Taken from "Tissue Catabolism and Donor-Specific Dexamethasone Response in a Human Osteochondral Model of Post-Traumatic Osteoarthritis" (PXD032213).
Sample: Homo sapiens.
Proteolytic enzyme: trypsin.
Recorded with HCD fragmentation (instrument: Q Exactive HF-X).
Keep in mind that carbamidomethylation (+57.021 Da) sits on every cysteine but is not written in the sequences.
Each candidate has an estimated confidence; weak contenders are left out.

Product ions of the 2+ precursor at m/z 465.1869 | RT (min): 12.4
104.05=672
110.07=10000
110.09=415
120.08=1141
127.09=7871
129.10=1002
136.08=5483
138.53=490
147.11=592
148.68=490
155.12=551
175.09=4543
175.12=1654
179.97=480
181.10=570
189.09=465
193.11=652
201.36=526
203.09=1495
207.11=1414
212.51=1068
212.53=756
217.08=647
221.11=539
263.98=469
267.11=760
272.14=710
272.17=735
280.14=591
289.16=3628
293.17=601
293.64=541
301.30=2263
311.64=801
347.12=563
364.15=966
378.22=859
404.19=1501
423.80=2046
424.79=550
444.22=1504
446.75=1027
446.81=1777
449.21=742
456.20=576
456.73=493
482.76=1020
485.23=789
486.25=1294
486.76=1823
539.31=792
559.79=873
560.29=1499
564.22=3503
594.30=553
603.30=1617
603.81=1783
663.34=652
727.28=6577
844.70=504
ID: AMYCDNR
Confidence: almost certain
Modifications: only the fixed ones
Chemical formula: C36H56N12O13S2
Precursor error: +6.6 ppm
Explained intensity: 34%
Protein match: Fibromodulin (FMOD, Q06828)
Protein positions: 89-95
Precursor neutral mass: 928.359 Da
Order not shown by the fragments: A1-M2
Explained peaks:
- y5, 727.28
- immonium Y, 136.08
- a2, 175.09
- y2, 289.16
- y4, 564.22
- y1, 175.12
- y3, 404.19
- b2, 203.09
- y5^2, 364.15
- y2-NH3, 272.14
- immonium M, 104.05